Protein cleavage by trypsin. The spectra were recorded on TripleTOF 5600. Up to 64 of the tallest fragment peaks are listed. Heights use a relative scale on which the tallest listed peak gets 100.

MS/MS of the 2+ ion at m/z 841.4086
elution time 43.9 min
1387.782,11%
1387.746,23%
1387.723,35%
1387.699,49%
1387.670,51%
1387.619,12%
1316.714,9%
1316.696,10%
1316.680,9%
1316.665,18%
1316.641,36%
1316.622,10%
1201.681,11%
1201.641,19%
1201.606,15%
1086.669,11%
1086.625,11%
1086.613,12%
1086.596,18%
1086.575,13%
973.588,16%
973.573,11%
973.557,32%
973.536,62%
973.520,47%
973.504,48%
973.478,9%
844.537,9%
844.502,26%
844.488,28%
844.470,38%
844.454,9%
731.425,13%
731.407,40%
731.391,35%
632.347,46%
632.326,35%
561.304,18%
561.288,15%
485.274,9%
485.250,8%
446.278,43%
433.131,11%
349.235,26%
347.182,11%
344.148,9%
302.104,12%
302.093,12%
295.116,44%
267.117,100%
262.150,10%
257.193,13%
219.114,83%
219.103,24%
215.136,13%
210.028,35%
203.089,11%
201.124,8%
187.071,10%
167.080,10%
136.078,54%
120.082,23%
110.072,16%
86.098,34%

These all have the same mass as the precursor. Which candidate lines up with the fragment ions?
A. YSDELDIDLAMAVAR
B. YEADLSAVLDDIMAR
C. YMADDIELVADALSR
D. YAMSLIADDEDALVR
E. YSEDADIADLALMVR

The answer is C, YMADDIELVADALSR.

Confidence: 99%
Matched peaks: a2 267.117; y9 973.536; immonium Y 136.078; y13 1387.699; b2 295.116; y4 446.278; y7 731.407; y6 632.326; immonium L/I 86.098; y8 844.488; y11 1201.641; y12 1316.665; y5 561.304; y10 1086.613; y2 262.150